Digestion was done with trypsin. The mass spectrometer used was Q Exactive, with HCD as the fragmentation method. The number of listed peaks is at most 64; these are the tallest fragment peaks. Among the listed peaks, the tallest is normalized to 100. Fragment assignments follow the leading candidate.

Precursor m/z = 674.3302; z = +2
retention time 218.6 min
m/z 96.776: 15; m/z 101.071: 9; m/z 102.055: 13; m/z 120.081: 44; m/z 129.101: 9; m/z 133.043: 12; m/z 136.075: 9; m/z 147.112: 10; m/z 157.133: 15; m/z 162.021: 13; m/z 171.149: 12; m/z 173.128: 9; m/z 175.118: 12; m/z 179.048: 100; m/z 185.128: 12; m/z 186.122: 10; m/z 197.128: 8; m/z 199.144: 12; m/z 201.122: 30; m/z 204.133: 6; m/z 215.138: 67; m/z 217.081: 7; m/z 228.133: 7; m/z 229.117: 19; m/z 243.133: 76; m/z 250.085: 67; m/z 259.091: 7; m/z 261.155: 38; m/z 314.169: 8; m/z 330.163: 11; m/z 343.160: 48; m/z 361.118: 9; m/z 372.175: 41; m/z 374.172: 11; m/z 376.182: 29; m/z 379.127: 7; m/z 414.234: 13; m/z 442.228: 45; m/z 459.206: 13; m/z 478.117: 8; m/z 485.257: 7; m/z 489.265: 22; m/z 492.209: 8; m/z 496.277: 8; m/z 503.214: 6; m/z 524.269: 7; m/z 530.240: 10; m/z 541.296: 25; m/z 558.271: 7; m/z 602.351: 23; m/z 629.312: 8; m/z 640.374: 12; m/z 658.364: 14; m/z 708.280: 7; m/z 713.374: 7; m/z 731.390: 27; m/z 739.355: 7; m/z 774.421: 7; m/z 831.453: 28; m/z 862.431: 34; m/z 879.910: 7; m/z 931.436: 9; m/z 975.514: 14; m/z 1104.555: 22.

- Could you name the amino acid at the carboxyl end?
  Cysteine, i.e. C.

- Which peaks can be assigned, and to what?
  y1 +C[+57.0215] 179.05
y2 +A 250.09
y3 +E 379.13
y4 +L 492.21
y6 +SE 708.28
b2 +DL 229.12
b3 +N 343.16
b4 +V 442.23
b5 +V 541.30
y3-H2O 361.12
b5-NH3 524.27
a2 201.12
a4 414.23
int LEA 314.17
int SEL 330.16
int ELE 372.18
int SELE 459.21
immonium E 102.06
immonium C(cam) 133.04

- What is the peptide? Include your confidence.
  #1 DLNVVVSELEAC[+57.0215] (prob. 0.90)

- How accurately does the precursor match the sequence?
  The m/z should be 674.3267 in theory, so the error is +5.2 ppm.

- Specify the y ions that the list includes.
  y1, y2, y3, y4 and y6.

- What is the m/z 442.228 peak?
  The peak at m/z 442.228 is b4: the first 4 residues (DLNV), charge 1+.

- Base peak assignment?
  m/z: 179.048 | Ion: y1 | Description: the last residue (C), charge 1+